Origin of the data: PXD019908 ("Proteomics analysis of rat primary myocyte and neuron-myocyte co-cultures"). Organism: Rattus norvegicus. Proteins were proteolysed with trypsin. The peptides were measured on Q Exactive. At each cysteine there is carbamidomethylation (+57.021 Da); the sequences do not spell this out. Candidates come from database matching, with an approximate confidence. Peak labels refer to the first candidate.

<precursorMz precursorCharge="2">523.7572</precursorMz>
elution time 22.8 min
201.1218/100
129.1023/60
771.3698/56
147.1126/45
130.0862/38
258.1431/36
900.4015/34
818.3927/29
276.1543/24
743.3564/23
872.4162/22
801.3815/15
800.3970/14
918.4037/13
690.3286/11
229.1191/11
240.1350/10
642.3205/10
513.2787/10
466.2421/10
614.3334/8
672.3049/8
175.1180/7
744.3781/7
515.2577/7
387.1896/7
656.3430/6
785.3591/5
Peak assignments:
m/z 147.1126: y1
m/z 276.1543: y2
m/z 690.3286: y5
m/z 818.3927: y6
m/z 466.2421: y7(2+)
m/z 229.1191: b2
m/z 513.2787: b4
m/z 642.3205: b5
m/z 771.3698: b6
m/z 900.4015: b7
m/z 129.1023: y1-H2O
m/z 130.0862: y1-NH3
m/z 258.1431: y2-H2O
m/z 387.1896: y3-H2O
m/z 800.3970: y6-H2O
m/z 801.3815: y6-NH3
m/z 201.1218: a2
Proposed sequence: DIQREEEK [high]
PTMs: none
Molecular formula: C42H71N13O18
Theoretical neutral mass: 1045.5040 Da
From protein: Charged multivesicular body protein 3 (Chmp3, Q8CGS4)
Position in protein: 36-43
Observed mass: 1045.500 Da